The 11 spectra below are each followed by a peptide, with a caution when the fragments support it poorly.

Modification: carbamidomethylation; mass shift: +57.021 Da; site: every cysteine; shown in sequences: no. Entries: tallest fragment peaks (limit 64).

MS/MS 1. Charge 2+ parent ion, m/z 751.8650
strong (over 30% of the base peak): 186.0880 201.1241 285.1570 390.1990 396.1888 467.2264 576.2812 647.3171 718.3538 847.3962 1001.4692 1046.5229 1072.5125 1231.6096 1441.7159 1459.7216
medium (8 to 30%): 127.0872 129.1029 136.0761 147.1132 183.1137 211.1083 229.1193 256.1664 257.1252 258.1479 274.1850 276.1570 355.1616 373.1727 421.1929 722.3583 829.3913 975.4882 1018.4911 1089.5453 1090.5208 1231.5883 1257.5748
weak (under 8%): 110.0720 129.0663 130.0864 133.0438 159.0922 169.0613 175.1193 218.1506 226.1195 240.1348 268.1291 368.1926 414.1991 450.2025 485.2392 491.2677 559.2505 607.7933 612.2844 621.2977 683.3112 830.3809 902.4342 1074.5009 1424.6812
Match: EVGQAK(carb)EAAWNEK (probable)
Modifications: carbamylation on K6
Cleavages seen: 10 of 12
Fragment annotation:
mz,ion
147.1132,y1
276.1570,y2
390.1990,y3
576.2812,y4
647.3171,y5
718.3538,y6
847.3962,y7
1018.4911,y8
1089.5453,y9
229.1193,b2
414.1991,b4
485.2392,b5
129.1029,y1-H2O
130.0864,y1-NH3
373.1727,y3-NH3
559.2505,y4-NH3
829.3913,y7-H2O
1001.4692,y8-NH3
1072.5125,y9-NH3
211.1083,b2-H2O
268.1291,b3-H2O
396.1888,b4-H2O
467.2264,b5-H2O
201.1241,a2
258.1479,a3
186.0880,internal-GQ
257.1252,internal-GQA
285.1570,internal-VGQ
159.0922,W immonium

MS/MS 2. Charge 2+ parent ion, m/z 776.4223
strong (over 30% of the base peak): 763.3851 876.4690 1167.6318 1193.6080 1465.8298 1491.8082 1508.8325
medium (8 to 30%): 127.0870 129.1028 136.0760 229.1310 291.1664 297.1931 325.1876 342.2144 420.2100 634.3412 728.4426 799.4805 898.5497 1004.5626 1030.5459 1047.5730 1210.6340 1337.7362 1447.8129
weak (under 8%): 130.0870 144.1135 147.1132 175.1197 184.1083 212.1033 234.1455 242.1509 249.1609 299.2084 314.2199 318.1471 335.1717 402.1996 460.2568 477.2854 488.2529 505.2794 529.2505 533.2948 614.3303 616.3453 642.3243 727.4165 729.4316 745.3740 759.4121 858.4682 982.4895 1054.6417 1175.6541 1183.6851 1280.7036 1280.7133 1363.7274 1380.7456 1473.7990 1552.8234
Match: not identified

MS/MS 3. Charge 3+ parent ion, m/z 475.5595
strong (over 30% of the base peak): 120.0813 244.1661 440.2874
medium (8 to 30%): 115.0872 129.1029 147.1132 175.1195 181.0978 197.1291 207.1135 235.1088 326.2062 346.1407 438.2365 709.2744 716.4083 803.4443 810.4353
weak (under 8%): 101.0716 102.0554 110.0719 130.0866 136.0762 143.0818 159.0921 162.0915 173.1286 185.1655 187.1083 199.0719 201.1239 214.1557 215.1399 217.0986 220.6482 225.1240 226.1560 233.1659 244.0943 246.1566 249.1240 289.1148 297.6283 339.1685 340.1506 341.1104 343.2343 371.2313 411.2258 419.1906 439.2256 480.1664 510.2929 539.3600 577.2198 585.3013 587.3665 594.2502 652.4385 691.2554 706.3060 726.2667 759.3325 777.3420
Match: QLDVFLDPNDPK with an aluminium ion in place of three protons (+23.958 Da) (unlocalised) (possible)
Fragment annotation:
mz,ion
147.1132,y1
244.1661,y2
594.2502,y5
297.6283,y5^2
709.2744,y6
716.4083,b6
129.1029,y1-H2O
130.0866,y1-NH3
226.1560,y2-H2O
480.1664,y4-NH3
577.2198,y5-NH3
289.1148,y5-NH3^2
346.1407,y6-H2O^2
225.1240,b2-NH3
339.1685,b3-H2O
340.1506,b3-NH3
438.2365,b4-H2O
439.2256,b4-NH3
585.3013,b5-H2O
101.0716,a1
214.1557,a2
120.0813,F immonium

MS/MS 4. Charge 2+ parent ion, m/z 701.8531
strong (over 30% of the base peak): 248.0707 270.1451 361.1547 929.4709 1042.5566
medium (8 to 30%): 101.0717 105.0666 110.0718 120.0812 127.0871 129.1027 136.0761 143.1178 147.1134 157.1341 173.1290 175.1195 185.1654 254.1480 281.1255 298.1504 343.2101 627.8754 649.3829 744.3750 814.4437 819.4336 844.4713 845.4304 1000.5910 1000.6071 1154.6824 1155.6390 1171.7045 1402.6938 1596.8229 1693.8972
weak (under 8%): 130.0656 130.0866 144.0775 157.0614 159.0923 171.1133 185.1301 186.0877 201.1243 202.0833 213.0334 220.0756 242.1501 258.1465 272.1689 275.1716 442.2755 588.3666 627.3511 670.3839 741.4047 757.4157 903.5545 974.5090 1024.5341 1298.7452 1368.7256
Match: SCLLN(deam)GSVEVAPR (confident)
Modifications: deamidation on N5
Cleavages seen: 10 of 12
Source protein: ATP phosphoribosyltransferase (hisG, A0A7H8UG21)
Fragment annotation:
mz,ion
175.1195,y1
272.1689,y2
343.2101,y3
442.2755,y4
670.3839,y6
757.4157,y7
814.4437,y8
929.4709,y9
1042.5566,y10
1155.6390,y11
248.0707,b2
361.1547,b3
220.0756,a2
1402.6938,precursor

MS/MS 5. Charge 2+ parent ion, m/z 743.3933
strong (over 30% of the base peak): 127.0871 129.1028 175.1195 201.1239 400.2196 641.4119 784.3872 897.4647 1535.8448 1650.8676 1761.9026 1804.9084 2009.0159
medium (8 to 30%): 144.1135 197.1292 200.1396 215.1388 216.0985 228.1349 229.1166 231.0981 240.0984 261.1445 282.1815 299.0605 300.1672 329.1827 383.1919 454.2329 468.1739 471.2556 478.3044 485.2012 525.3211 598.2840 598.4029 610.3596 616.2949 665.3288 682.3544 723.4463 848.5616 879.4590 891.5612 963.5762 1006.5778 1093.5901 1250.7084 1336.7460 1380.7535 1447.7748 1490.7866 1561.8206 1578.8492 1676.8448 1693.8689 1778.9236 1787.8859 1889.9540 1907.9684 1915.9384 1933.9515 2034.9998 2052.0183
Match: K(carb)DDTIPAILTNIE (unlikely)
Fragment annotation:
mz,ion
261.1445,y2
616.2949,b5
784.3872,b7
897.4647,b8
485.2012,b4-H2O
598.2840,b5-H2O
879.4590,b8-H2O
1093.5901,b10-H2O
144.1135,a1

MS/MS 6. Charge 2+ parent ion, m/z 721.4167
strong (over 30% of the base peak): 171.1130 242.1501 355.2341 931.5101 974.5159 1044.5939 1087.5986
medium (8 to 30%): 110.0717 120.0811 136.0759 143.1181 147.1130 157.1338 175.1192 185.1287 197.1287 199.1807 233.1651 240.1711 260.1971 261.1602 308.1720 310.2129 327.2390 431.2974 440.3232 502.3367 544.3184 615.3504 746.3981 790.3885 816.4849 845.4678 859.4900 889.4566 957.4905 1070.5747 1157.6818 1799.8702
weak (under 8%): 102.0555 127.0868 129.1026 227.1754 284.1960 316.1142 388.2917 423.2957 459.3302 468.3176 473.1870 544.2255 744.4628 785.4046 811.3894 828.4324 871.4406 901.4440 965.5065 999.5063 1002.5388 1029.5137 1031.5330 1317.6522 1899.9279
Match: GLALLDDELAK(carb)LK (probable)
Modifications: carbamylation on K11
Cleavages seen: 10 of 12
Source protein: Alanine--tRNA ligase (alaS, A0A7H8UDQ4)
Fragment annotation:
mz,ion
147.1130,y1
260.1971,y2
431.2974,y3
502.3367,y4
744.4628,y6
859.4900,y7
974.5159,y8
1087.5986,y9
171.1130,b2
242.1501,b3
355.2341,b4
468.3176,b5
129.1026,y1-H2O
957.4905,y8-NH3
1070.5747,y9-NH3
143.1181,a2
327.2390,a4
440.3232,a5
157.1338,internal-LA-CO
185.1287,internal-LA
199.1807,internal-LL-CO
227.1754,internal-LL
473.1870,internal-LDDE
102.0555,E immonium

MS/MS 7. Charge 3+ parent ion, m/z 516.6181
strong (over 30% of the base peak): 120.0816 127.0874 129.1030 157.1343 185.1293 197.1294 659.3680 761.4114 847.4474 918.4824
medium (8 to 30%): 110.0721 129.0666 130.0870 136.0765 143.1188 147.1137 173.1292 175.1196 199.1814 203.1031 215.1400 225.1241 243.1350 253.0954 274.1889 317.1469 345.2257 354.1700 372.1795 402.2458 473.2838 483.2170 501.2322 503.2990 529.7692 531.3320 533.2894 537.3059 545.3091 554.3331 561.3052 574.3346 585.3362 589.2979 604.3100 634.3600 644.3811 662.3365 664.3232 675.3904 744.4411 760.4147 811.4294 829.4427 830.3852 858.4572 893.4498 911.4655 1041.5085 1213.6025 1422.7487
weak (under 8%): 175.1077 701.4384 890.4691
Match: TTSSAAIATGLAQK(carb)GK (possible)
Fragment annotation:
mz,ion
147.1137,y1
503.2990,y4
574.3346,y5
744.4411,y7
203.1031,b2
129.1030,y1-H2O
130.0870,y1-NH3
501.2322,b6-H2O
175.1077,a2

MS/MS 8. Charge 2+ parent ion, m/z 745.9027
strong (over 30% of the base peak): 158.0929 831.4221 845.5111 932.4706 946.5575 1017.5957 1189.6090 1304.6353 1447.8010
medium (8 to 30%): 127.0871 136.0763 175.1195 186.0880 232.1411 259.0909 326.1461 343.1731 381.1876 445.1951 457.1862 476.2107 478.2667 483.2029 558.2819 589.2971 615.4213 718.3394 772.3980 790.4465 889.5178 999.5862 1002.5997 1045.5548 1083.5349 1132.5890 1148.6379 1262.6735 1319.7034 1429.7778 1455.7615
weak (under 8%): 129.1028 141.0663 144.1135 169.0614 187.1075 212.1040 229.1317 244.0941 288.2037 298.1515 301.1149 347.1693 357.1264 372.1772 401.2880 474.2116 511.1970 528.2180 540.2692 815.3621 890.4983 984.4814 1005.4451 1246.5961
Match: K(carb)GNMATTETLLIR (likely); (carb)-KGNMATTETLLIR (unlikely)
The fragments leave the site open.
Fragment annotation for the first candidate:
mz,ion
175.1195,y1
288.2037,y2
401.2880,y3
615.4213,y5
845.5111,y7
946.5575,y8
1017.5957,y9
1148.6379,y10
1262.6735,y11
1319.7034,y12
229.1317,b2
343.1731,b3
474.2116,b4
158.0929,y1-NH3
999.5862,y9-H2O
212.1040,b2-NH3
326.1461,b3-NH3
457.1862,b4-NH3
144.1135,a1

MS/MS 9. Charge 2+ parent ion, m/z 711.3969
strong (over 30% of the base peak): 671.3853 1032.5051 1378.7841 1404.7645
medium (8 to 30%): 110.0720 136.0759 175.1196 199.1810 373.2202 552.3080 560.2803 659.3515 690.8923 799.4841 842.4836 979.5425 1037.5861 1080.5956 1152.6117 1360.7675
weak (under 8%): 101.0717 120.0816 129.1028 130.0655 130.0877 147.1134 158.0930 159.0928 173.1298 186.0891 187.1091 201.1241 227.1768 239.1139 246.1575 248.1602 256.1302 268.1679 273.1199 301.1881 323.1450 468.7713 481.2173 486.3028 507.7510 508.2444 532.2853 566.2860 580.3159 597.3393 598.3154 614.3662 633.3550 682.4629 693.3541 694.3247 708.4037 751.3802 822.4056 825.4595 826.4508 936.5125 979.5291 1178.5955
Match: LLDTHK(carb)GQLPTR (probable)
Modifications: carbamylation on K6
Cleavages seen: 9 of 11
Fragment annotation:
mz,ion
175.1196,y1
373.2202,y3
486.3028,y4
614.3662,y5
671.3853,y6
842.4836,y7
979.5425,y8
1080.5956,y9
598.3154,y10^2
227.1768,b2
580.3159,b5
158.0930,y1-NH3
597.3393,y5-NH3
825.4595,y7-NH3
532.2853,y9-NH3^2
1178.5955,y10-NH3
199.1810,a2
101.0717,Q immonium
110.0720,H immonium

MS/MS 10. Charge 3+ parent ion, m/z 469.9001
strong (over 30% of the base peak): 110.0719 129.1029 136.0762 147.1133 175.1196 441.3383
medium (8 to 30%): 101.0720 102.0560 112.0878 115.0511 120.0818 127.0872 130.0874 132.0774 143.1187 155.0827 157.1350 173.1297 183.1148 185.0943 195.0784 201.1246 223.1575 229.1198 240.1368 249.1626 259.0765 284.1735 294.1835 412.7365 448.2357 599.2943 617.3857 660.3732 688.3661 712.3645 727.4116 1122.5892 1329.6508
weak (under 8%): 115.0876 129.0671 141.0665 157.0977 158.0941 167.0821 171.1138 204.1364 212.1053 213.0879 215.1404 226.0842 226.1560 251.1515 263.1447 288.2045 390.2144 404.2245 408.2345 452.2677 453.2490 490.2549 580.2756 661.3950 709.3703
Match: NQGDKEAEAK(carb)FK (unlikely)
Fragment annotation:
mz,ion
147.1133,y1
294.1835,y2
129.1029,y1-H2O
130.0874,y1-NH3
226.0842,b2-NH3
101.0720,Q immonium
102.0560,E immonium
120.0818,F immonium

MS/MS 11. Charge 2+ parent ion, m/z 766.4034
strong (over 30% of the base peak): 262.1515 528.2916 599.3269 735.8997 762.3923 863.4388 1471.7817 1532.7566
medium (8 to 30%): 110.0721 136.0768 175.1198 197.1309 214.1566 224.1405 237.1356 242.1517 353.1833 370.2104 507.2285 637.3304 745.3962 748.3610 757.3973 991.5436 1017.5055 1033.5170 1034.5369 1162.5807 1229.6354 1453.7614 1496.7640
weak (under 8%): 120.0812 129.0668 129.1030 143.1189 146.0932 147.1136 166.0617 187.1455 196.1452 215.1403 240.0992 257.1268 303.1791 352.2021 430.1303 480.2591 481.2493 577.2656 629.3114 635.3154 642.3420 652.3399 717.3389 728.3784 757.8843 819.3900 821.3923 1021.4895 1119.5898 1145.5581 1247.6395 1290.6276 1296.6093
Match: QLQQK(carb)TYAPQQR (probable)
Modifications: carbamylation on K5
Cleavages seen: 9 of 11
Fragment annotation:
mz,ion
175.1198,y1
303.1791,y2
528.2916,y4
599.3269,y5
762.3923,y6
863.4388,y7
1034.5369,y8
242.1517,b2
370.2104,b3
1229.6354,b10
1017.5055,y8-NH3
224.1405,b2-H2O
352.2021,b3-H2O
353.1833,b3-NH3
480.2591,b4-H2O
652.3399,b5-NH3
214.1566,a2
757.3973,precursor-H2O^2
757.8843,precursor-NH3^2
257.1268,internal-QQ
136.0768,Y immonium

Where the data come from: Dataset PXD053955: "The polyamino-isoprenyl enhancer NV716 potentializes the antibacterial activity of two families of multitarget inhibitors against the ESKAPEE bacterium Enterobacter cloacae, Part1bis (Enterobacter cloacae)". Source species: Enterobacter cloacae. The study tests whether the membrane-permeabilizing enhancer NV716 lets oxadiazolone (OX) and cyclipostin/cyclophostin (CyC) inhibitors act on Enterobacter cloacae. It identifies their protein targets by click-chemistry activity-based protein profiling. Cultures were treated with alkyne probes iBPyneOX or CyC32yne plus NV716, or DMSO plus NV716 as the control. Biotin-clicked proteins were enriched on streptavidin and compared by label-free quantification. The proteins underwent trypsin digestion. The instrument was Q Exactive Plus. The software merged each recognised isotope cluster into one peak at charge 1.